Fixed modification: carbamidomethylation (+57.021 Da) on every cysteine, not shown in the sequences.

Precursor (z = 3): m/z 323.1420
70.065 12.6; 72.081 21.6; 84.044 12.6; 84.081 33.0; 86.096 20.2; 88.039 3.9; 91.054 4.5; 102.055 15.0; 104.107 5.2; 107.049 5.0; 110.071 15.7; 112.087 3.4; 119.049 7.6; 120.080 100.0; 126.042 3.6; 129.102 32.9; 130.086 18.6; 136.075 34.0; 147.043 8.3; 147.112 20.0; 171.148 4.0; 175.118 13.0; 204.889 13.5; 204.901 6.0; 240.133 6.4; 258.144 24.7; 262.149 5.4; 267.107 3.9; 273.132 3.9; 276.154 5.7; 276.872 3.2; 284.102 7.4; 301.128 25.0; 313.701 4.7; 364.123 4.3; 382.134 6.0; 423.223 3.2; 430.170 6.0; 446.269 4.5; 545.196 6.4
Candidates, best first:
1) YHEDFEK, probability 0.99
PTMs: none | Chemical formula: C44H58N10O15 | Calculated monoisotopic mass: 966.4083 Da | Precursor error: -4.3 ppm | Intensity explained: 70% | Cleavages seen: 5 of 6 | Precursor neutral mass: 966.404 Da
Marked peaks:
120.080 → imm F
136.075 → imm Y
84.081 → imm K-17
129.102 → y1-18
301.128 → b2
258.144 → y2-18
147.112 → y1
130.086 → y1-17
110.071 → imm H
102.055 → imm E
84.044 → imm E-18
545.196 → b4
430.170 → b3
382.134 → internal HED
276.154 → y2
364.123 → internal HED-18
273.132 → a2
88.039 → imm D
267.107 → internal HE
423.223 → y3

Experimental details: Derived from Mus musculus. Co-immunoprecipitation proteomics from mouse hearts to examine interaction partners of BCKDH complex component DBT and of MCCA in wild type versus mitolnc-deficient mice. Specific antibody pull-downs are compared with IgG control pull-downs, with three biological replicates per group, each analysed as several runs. Conditions of this sample: genotype: wild type; treatment: anti-DBT antibody pull-down. Enzyme used for proteolysis: trypsin. Instrument = Q Exactive; fragmentation = HCD.